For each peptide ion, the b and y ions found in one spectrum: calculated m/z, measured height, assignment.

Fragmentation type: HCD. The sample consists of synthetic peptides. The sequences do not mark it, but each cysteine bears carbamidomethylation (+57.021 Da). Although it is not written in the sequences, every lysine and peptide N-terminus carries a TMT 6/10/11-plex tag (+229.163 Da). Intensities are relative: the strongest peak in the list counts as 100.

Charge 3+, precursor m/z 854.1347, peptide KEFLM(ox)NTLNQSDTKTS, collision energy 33
<pre>
358.7390 ; intensité 21 "b2++",
432.2732 ; intensité 36 "b3++",
488.8152 ; intensité 47 "b4++",
555.2855 ; intensité 4 "y8++",
562.3329 ; intensité 33 "b5++",
564.3555 ; intensité 24 "y3",
619.3544 ; intensité 41 "b6++",
665.4031 ; intensité 83 "y4",
669.8782 ; intensité 93 "b7++",
716.4707 ; intensité 11 "b2",
726.4203 ; intensité 47 "b8++",
780.4301 ; intensité 51 "y5",
783.4417 ; intensité 57 "b9++",
847.4710 ; intensité 32 "b10++",
863.5391 ; intensité 13 "b3",
867.4621 ; intensité 100 "y6",
890.9870 ; intensité 8 "b11++",
976.6232 ; intensité 17 "b4",
995.5207 ; intensité 47 "y7",
1109.5636 ; intensité 91 "y8",
1222.6477 ; intensité 24 "y9",
1237.7015 ; intensité 5 "b6",
1323.6953 ; intensité 9 "y10"
</pre>

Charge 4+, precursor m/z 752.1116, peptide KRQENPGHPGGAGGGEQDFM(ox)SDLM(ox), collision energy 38
<pre>
166.0532 ; intensité 57 "y1",
279.1373 ; intensité 24 "y2",
372.2682 ; intensité 1 "b2++",
394.1642 ; intensité 2 "y3",
423.5874 ; intensité 1 "b7+++",
469.2737 ; intensité 4 "b8+++",
481.1963 ; intensité 2 "y4",
500.8188 ; intensité 7 "b4++",
520.6317 ; intensité 4 "b10+++",
539.6389 ; intensité 8 "b11+++",
557.8403 ; intensité 16 "b5++",
563.3179 ; intensité 7 "b12+++",
582.3251 ; intensité 7 "b13+++",
587.4281 ; intensité 1 "b1",
601.3323 ; intensité 8 "b14+++",
606.3667 ; intensité 4 "b6++",
620.3394 ; intensité 15 "b15+++",
634.8774 ; intensité 25 "b7++",
663.3536 ; intensité 27 "b16+++",
703.4069 ; intensité 100 "b8++",
706.0398 ; intensité 12 "b17+++",
744.3821 ; intensité 75 "b18+++",
751.9332 ; intensité 5 "b9++",
780.4440 ; intensité 5 "b10++",
793.4049 ; intensité 6 "b19+++",
808.9547 ; intensité 6 "b11++",
842.4167 ; intensité 2 "b20+++",
844.4733 ; intensité 7 "b12++",
872.9840 ; intensité 3 "b13++",
901.4948 ; intensité 3 "b14++",
909.7697 ; intensité 1 "b22+++",
930.0054 ; intensité 4 "b15++",
994.5267 ; intensité 7 "b16++",
1000.6304 ; intensité 2 "b4",
1058.5560 ; intensité 2 "b17++",
1114.6733 ; intensité 2 "b5",
1116.0696 ; intensité 9 "b18++",
1189.6038 ; intensité 1 "b19++",
1268.7476 ; intensité 3 "b7",
1405.8064 ; intensité 3 "b8"
</pre>

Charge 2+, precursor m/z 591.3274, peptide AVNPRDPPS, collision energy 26
<pre>
203.1026 ; intensité 3 "y2",
300.1554 ; intensité 24 "y3",
301.2073 ; intensité 3 "b1",
384.2399 ; intensité 4 "b5++",
400.2757 ; intensité 3 "b2",
415.1823 ; intensité 2 "y4",
441.7534 ; intensité 100 "b6++",
514.3187 ; intensité 4 "b3",
538.8062 ; intensité 2 "b8++",
668.3362 ; intensité 4 "y6",
782.3792 ; intensité 4 "y7",
881.4476 ; intensité 5 "y8",
882.4995 ; intensité 26 "b6"
</pre>

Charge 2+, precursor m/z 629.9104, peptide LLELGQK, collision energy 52
<pre>
343.2543 ; intensité 100 "b1",
376.2757 ; intensité 27 "y1",
456.3383 ; intensité 42 "b2",
504.3343 ; intensité 5 "y2",
561.3558 ; intensité 17 "y3",
585.3809 ; intensité 43 "b3",
674.4398 ; intensité 6 "y4",
698.4650 ; intensité 4 "b4",
755.4865 ; intensité 4 "b5",
803.4824 ; intensité 2 "y5"
</pre>

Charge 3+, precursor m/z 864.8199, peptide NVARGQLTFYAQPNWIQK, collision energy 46
<pre>
344.2131 ; intensité 46 "b1",
364.2242 ; intensité 9 "b5++",
376.2757 ; intensité 100 "y1",
428.2535 ; intensité 9 "b6++",
443.2816 ; intensité 38 "b2",
504.3343 ; intensité 90 "y2",
514.3187 ; intensité 32 "b3",
535.3194 ; intensité 45 "b8++",
608.8536 ; intensité 54 "b9++",
617.4184 ; intensité 43 "y3",
670.4198 ; intensité 12 "b4",
690.3853 ; intensité 31 "b10++",
727.4412 ; intensité 18 "b5",
803.4977 ; intensité 11 "y4",
838.4595 ; intensité 56 "b13++",
917.5406 ; intensité 9 "y5",
1014.5934 ; intensité 12 "y6",
1216.7000 ; intensité 12 "b9"
</pre>

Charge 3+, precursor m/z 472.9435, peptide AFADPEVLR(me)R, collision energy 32
<pre>
175.1190 ; intensité 5 "y1",
279.1977 ; intensité 7 "y4++",
301.2073 ; intensité 3 "b1",
392.2454 ; intensité 100 "y6++",
448.2757 ; intensité 3 "b2",
519.3129 ; intensité 2 "b3",
634.3398 ; intensité 28 "b4"
</pre>

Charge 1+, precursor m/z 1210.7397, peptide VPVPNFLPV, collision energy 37
<pre>
215.1390 ; intensité 12 "y2",
329.2386 ; intensité 100 "b1",
426.2914 ; intensité 31 "b2",
525.3598 ; intensité 47 "b3",
686.3872 ; intensité 1 "y6",
736.4555 ; intensité 12 "b5",
883.5239 ; intensité 10 "b6",
996.6080 ; intensité 3 "b7"
</pre>

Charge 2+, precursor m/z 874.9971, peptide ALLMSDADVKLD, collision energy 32
<pre>
301.2073 ; intensité 57 "b1",
414.2914 ; intensité 69 "b2",
527.3754 ; intensité 71 "b3",
604.3867 ; intensité 26 "y3",
658.4160 ; intensité 37 "b4",
703.4551 ; intensité 65 "y4",
745.4479 ; intensité 11 "b5",
751.9363 ; intensité 97 "b10++",
808.4783 ; intensité 100 "b11++",
818.4821 ; intensité 10 "y5",
860.4749 ; intensité 52 "b6",
889.5192 ; intensité 45 "y6",
931.5120 ; intensité 6 "b7",
1004.5461 ; intensité 11 "y7",
1046.5389 ; intensité 47 "b8",
1091.5781 ; intensité 28 "y8",
1145.6074 ; intensité 9 "b9",
1222.6187 ; intensité 26 "y9",
1335.7028 ; intensité 16 "y10",
1448.7867 ; intensité 9 "y11"
</pre>

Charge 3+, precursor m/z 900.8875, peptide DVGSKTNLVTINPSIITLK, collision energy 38
<pre>
345.1971 ; intensité 21 "b1",
376.2757 ; intensité 61 "y1",
444.2656 ; intensité 8 "b2",
473.2921 ; intensité 7 "b5++",
489.3598 ; intensité 35 "y2",
500.8338 ; intensité 3 "y7++",
501.2870 ; intensité 2 "b3",
523.8160 ; intensité 6 "b6++",
580.8374 ; intensité 62 "b7++",
588.3190 ; intensité 3 "b4",
590.4075 ; intensité 62 "y3",
637.3795 ; intensité 94 "b8++",
664.9211 ; intensité 5 "y10++",
686.9136 ; intensité 98 "b9++",
703.4915 ; intensité 49 "y4",
737.4375 ; intensité 100 "b10++",
793.9796 ; intensité 23 "b11++",
816.5756 ; intensité 16 "y5",
851.0010 ; intensité 59 "b12++",
903.6076 ; intensité 14 "y6",
943.0434 ; intensité 7 "b14++",
1000.6604 ; intensité 49 "y7",
1114.7034 ; intensité 17 "y8",
1160.6676 ; intensité 4 "b7",
1227.7874 ; intensité 5 "y9",
1273.7516 ; intensité 9 "b8",
1328.8351 ; intensité 6 "y10",
1372.8201 ; intensité 5 "b9",
1473.8677 ; intensité 4 "b10"
</pre>

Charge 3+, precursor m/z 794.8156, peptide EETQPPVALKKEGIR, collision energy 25
<pre>
175.1190 ; intensité 32 "y1",
345.2245 ; intensité 44 "y3",
359.2128 ; intensité 22 "b1",
488.2554 ; intensité 30 "b2",
589.3031 ; intensité 15 "b3",
651.4371 ; intensité 6 "y7++",
686.9557 ; intensité 15 "y8++",
717.3616 ; intensité 59 "b4",
776.4610 ; intensité 12 "b10++",
785.0162 ; intensité 5 "y10++",
831.5250 ; intensité 5 "y5",
833.5426 ; intensité 100 "y11++",
897.5719 ; intensité 14 "y12++",
948.0958 ; intensité 32 "y13++",
955.0899 ; intensité 5 "b11++",
1012.6171 ; intensité 17 "y14++",
1019.6112 ; intensité 33 "b12++",
1048.1219 ; intensité 6 "b13++",
1104.6639 ; intensité 26 "b14++"
</pre>

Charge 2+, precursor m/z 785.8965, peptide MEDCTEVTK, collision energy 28
<pre>
361.2107 ; intensité 29 "b1",
376.2757 ; intensité 31 "y1",
477.3234 ; intensité 37 "y2",
490.2533 ; intensité 21 "b2",
576.3918 ; intensité 25 "y3",
605.2802 ; intensité 100 "b3",
705.4344 ; intensité 11 "y4",
765.3109 ; intensité 11 "b4",
806.4821 ; intensité 11 "y5",
866.3586 ; intensité 7 "b5",
966.5128 ; intensité 66 "y6",
995.4011 ; intensité 18 "b6",
1081.5397 ; intensité 16 "y7",
1094.4696 ; intensité 21 "b7",
1195.5172 ; intensité 11 "b8",
1210.5823 ; intensité 14 "y8"
</pre>

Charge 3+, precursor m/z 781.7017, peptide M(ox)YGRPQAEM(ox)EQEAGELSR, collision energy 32
<pre>
175.1190 ; intensité 81 "y1",
262.1510 ; intensité 17 "y2",
375.2350 ; intensité 74 "y3",
377.2056 ; intensité 43 "b1",
425.7258 ; intensité 2 "b5++",
445.2223 ; intensité 2 "y8++",
489.7551 ; intensité 6 "b6++",
504.2776 ; intensité 7 "y4",
525.2736 ; intensité 5 "b7++",
540.2689 ; intensité 6 "b2",
561.2991 ; intensité 32 "y5",
583.2614 ; intensité 4 "y10++",
589.7949 ; intensité 29 "b8++",
597.2904 ; intensité 6 "b3",
632.3362 ; intensité 100 "y6",
663.3126 ; intensité 11 "b9++",
753.3915 ; intensité 5 "b4",
791.8632 ; intensité 12 "b11++",
795.8569 ; intensité 10 "y14++",
856.3845 ; intensité 43 "b12++",
889.4374 ; intensité 52 "y8",
891.9031 ; intensité 11 "b13++",
902.4182 ; intensité 14 "y16++",
920.4138 ; intensité 12 "b14++",
983.9498 ; intensité 26 "y17++",
984.9351 ; intensité 42 "b15++",
1018.4800 ; intensité 36 "y9",
1041.4772 ; intensité 10 "b16++",
1084.9932 ; intensité 8 "b17++",
1165.5154 ; intensité 15 "y10",
1294.5580 ; intensité 7 "y11",
1365.5951 ; intensité 7 "y12",
1590.7064 ; intensité 8 "y14"
</pre>

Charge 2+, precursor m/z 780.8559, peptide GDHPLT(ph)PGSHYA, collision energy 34
<pre>
253.1183 ; intensité 8 "y2",
287.1917 ; intensité 4 "b1",
390.1772 ; intensité 26 "y3",
402.2186 ; intensité 70 "b2",
477.2092 ; intensité 8 "y4",
514.2442 ; intensité 11 "b7++",
534.2307 ; intensité 4 "y5",
539.2775 ; intensité 100 "b3",
542.7549 ; intensité 3 "b8++",
631.2834 ; intensité 78 "y6",
636.3303 ; intensité 9 "b4",
654.8004 ; intensité 4 "b10++",
749.4144 ; intensité 29 "b5"
</pre>